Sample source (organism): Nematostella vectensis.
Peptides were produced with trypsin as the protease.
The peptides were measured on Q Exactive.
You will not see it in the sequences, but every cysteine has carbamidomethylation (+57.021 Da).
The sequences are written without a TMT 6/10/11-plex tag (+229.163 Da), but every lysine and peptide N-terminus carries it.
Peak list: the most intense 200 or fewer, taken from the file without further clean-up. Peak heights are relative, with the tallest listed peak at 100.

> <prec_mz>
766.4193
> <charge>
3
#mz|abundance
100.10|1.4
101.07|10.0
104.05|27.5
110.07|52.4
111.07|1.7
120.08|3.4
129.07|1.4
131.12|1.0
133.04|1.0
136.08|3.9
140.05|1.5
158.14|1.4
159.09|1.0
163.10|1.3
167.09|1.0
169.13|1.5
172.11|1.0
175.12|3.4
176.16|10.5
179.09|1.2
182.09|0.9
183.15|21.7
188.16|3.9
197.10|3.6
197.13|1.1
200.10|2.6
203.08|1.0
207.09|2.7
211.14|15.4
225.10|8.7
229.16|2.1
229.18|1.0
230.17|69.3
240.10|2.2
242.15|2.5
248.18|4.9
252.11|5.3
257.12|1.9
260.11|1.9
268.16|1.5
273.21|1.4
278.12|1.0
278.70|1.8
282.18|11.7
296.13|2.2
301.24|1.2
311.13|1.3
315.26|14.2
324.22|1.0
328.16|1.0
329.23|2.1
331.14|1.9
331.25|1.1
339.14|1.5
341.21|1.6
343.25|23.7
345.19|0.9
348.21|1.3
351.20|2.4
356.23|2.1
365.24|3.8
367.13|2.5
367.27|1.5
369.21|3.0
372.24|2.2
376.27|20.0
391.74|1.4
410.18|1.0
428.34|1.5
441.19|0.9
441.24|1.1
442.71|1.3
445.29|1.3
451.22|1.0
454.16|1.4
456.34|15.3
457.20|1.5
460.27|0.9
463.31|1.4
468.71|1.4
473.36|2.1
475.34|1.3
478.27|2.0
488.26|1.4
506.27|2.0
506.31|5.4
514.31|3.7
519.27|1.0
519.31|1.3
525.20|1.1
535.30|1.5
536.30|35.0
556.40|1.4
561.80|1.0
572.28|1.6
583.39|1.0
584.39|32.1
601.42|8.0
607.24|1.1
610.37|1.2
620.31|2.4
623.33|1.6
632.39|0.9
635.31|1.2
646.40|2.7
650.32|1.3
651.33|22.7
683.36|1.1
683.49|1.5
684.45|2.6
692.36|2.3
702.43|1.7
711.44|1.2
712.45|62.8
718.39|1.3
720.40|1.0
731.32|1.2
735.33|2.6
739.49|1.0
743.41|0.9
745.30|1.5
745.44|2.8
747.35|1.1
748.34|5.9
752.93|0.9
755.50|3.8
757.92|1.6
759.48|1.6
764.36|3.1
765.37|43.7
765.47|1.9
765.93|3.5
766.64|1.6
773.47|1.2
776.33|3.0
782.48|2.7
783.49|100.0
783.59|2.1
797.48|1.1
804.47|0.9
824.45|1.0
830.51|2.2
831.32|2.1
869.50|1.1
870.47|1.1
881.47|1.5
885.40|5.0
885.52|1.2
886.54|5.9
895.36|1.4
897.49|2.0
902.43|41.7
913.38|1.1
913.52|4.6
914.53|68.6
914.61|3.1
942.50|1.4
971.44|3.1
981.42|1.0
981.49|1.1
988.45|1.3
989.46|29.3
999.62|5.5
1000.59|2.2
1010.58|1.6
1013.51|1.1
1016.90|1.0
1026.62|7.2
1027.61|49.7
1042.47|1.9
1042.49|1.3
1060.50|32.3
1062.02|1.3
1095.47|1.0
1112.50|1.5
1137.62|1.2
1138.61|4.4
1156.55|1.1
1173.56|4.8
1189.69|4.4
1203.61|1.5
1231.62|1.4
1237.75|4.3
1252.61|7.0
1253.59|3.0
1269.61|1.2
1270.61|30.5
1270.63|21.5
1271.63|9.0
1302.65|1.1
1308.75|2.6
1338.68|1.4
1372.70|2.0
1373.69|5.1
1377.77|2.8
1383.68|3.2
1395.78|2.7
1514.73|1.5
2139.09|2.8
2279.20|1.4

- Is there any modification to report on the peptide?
  None to report.

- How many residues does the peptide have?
  Length: 16 residues.

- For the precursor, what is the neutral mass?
  In daltons, 2296.236, from (m/z − 1.00728) × 3.

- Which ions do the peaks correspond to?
  - 783.49: b5
- 230.17: whole tag
- 914.53: b6
- 712.45: b4
- 110.07: H immonium
- 1027.61: b7
- 902.43: y5
- 536.30: y2
- 1060.50: y7
- 584.39: b3
- 989.46: y6
- 104.05: M immonium
- 343.25: b1
- 651.33: y3
- 183.15: int LP-CO
- 1270.63: y9
- 376.27: y1
- 211.14: int LP
- 456.34: b2
- 315.26: a1
- 282.18: int PIA
- 101.07: Q immonium
- 1271.63: y9 isotope
- 225.10: int SH
- 1252.61: y9-H2O
- 886.54: a6
- 748.34: y4-NH3
- 999.62: a7
- 252.11: int HN
- 885.40: y5-NH3
- 1237.75: b9
- 755.50: a5
- 197.10: int SH-CO
- 369.21: int PIAS
- 207.09: int SH-H2O
- 200.10: int QA
- 242.15: int LQ
- 367.13: int HND
- 692.36: y10^2
- 296.13: int ASH
- 506.27: int PIASH
- 257.12: int QQ
- 331.14: int QAM
- 111.07: H immonium isotope
- 1010.58: b7-NH3
- 339.14: int SHN
- 881.47: b14^2
- 428.34: a2
- 556.40: a3
- 454.16: int SHND
- 1042.49: y7-H2O
- 442.71: y5-H2O^2
- 683.36: y10-H2O^2
- 1156.55: y8-NH3
- 441.24: int LQQA
- 172.11: int QA-CO
- 519.27: y2-NH3
- 133.04: C(cam) immonium
- 203.08: int AM
- 410.18: int ASHN
- 328.16: int QQA
- 324.22: int LPI
- 278.12: int ASH-H2O

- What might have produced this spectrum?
  ILQQAMLPIASHNDCK
Probability correct: 99%
Could also be: -

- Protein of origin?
  Peptidase S1 domain-containing protein (NEMVEDRAFT_v1g124772, A7SNF5), residues 157 to 172.